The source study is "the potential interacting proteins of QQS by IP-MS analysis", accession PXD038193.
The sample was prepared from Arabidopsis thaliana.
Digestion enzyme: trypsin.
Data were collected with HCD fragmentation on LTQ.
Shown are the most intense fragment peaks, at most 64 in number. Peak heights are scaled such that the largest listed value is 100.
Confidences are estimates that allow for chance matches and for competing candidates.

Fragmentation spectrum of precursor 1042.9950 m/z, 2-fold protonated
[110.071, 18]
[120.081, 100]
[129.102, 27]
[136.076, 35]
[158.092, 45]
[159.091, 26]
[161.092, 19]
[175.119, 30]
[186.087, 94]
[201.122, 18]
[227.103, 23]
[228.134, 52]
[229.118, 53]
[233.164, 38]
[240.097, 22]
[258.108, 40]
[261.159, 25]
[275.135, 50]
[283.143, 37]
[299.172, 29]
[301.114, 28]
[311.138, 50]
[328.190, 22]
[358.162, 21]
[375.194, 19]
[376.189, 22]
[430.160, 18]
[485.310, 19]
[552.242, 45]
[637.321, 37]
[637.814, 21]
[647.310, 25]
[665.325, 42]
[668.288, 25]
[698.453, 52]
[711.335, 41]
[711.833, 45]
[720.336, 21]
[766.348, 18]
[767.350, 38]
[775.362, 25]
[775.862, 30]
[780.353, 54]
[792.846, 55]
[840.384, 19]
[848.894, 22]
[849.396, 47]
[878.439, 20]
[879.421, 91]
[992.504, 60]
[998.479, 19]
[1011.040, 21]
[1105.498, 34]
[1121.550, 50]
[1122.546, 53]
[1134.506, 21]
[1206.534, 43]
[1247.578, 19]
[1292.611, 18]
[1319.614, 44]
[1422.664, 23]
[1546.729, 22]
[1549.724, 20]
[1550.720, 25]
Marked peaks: {"y1": 175.119, "y10": 1134.506, "y11": 1247.578, "b2": 229.118, "b3": 328.190, "b6": 767.350, "y1-NH3": 158.092, "a2": 201.122, "imm(F)": 120.081, "imm(Y)": 136.076}
Candidate: VEVFEYALENTEGNDLSR
Assignment confidence: probable
PTMs: none | Formula: C90H137N23O34 | Precursor mass error: +2.7 ppm | Intensity explained: 17% | Cleavages seen: 6 of 17 | Residues the ladder does not order: V1-E2, F4-Y6, E9-S17